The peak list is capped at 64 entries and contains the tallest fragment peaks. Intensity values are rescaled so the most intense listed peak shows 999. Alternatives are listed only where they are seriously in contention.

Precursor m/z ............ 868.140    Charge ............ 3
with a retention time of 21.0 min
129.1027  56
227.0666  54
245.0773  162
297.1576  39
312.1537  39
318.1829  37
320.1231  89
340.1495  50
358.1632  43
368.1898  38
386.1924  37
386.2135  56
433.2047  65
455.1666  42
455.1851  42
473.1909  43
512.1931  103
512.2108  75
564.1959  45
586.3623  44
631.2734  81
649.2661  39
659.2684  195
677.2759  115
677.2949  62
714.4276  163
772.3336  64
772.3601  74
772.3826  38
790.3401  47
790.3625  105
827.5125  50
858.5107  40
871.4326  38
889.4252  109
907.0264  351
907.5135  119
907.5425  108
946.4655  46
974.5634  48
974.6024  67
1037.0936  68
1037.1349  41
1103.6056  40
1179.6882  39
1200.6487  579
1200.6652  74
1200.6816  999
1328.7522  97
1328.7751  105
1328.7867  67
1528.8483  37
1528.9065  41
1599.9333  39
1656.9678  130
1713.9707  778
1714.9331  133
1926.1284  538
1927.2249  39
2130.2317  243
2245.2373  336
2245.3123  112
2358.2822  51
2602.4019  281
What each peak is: b2-H2O 227.0666, b2 245.0773, internal-GFL 318.1829, internal-DGF 320.1231, b3-H2O 340.1495, b3 358.1632, b4-H2O 455.1851, b4 473.1909, b5-H2O 512.1931, y5 586.3623, b6-H2O 659.2684, b6 677.2759, y6 714.4276, b7-H2O 772.3601, b7 790.3625, y7 827.5125, b8-H2O 871.4326, b8 889.4252, y17++ 907.0264, b9 946.4655, y8 974.5634, y19++ 1037.0936, y9 1103.6056, y10 1200.6816, y11 1328.7751, y13 1528.9065, y14 1599.9333, y15 1656.9678, y16 1713.9707, y18 1926.1284, y20 2130.2317, y21 2245.2373, y22 2358.2822, parent 2602.4019
Candidate: EDIDGFLVGGASLKPEFIQIINAR
P(correct): 0.99
Could also be: none
Modified residues: none
Elemental formula: C118H188N30O36
Intensity explained: 70%
Cleavages seen: 17 of 23
Order taken from the database: E1-D2, S12-L13, I20-R24

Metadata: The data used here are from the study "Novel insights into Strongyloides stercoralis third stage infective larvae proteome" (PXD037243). Material from Strongyloides stercoralis was analysed. The sample: material: infective third-stage larvae (iL3); time: 3 days agar plate culture; extract: RapiGest SF in TEAB lysate, tryptic digest. Protein cleavage by trypsin. The measurements were made on TripleTOF 5600.